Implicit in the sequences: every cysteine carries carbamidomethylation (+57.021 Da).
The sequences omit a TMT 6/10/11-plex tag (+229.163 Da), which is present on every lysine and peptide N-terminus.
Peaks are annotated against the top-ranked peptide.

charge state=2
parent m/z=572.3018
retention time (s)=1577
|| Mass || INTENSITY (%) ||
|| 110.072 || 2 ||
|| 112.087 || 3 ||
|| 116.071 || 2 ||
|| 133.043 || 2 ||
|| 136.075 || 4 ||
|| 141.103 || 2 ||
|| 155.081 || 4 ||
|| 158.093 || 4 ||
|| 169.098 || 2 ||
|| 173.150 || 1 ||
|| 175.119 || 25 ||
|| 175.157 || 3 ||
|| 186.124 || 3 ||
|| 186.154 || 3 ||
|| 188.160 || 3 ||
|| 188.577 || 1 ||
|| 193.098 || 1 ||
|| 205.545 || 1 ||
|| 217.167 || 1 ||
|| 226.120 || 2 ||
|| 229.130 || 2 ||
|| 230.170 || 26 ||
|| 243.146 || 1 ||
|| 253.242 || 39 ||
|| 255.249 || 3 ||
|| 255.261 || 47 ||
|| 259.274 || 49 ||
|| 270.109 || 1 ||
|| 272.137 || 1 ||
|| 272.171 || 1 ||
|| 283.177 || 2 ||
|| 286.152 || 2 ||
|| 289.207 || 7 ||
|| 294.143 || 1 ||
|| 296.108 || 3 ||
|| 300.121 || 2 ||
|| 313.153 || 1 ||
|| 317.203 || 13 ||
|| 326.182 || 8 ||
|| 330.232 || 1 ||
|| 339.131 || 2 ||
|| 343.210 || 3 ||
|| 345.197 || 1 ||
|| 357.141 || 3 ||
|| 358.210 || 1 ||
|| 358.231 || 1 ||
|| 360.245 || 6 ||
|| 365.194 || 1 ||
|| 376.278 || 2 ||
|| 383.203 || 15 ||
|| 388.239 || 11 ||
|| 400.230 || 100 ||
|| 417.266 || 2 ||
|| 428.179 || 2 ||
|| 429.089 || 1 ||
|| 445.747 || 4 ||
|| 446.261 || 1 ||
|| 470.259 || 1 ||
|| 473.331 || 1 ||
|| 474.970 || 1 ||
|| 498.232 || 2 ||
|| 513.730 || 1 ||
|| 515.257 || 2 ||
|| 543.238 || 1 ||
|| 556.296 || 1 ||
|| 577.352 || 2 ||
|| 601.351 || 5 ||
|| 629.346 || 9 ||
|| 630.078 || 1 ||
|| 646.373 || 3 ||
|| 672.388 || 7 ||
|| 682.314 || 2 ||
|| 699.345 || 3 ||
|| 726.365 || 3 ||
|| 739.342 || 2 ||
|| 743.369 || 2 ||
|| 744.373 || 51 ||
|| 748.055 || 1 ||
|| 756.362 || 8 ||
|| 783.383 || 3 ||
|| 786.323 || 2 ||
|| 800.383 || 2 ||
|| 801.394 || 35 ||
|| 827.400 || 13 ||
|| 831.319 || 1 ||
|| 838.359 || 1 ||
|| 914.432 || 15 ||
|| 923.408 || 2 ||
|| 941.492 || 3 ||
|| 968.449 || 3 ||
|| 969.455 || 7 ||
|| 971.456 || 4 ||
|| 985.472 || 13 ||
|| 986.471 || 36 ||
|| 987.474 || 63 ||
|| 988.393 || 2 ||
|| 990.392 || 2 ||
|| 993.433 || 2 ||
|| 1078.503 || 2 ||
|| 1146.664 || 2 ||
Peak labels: {"y1 +R": 175.119, "y3 +PA": 343.210, "y4 +G": 400.230, "y5 +D": 515.257, "y7 +PS": 699.345, "y8 +G": 756.362, "y9 +A": 827.400, "b1 +S": 317.203, "b2 +A": 388.239, "b5 +GPS": 629.346, "b6 +D": 744.373, "b7 +G": 801.394, "y1-NH3": 158.093, "y2-NH3": 229.130, "y3-NH3": 326.182, "y4-NH3": 383.203, "y5-NH3": 498.232, "y7-NH3": 682.314, "y8-NH3": 739.342, "b6-H2O": 726.365, "b7-H2O": 783.383, "a1": 289.207, "a2": 360.245, "a3": 417.266, "a5": 601.351, "int(PA-CO)": 141.103, "int(GP)": 155.081, "int(PA)": 169.098, "int(AGP)": 226.120, "int(DGP)": 270.109, "int(PSD)": 300.121, "int(AGPS)": 313.153, "int(GPSD)": 357.141, "Imm-R-NH3": 112.087, "whole tag": 230.170}
ID: SAGPSDGPAR
Confidence: almost certain
Mods: only the fixed ones; Mass error: +0.7 ppm; Explained intensity: 50%; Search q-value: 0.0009; Order not fixed by the main ion series: P4-S5, P8-A9

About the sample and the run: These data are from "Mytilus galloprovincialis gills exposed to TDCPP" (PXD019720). The sample derives from Mytilus galloprovincialis. The proteins underwent trypsin digestion. The mass spectrometer was LTQ Orbitrap Elite.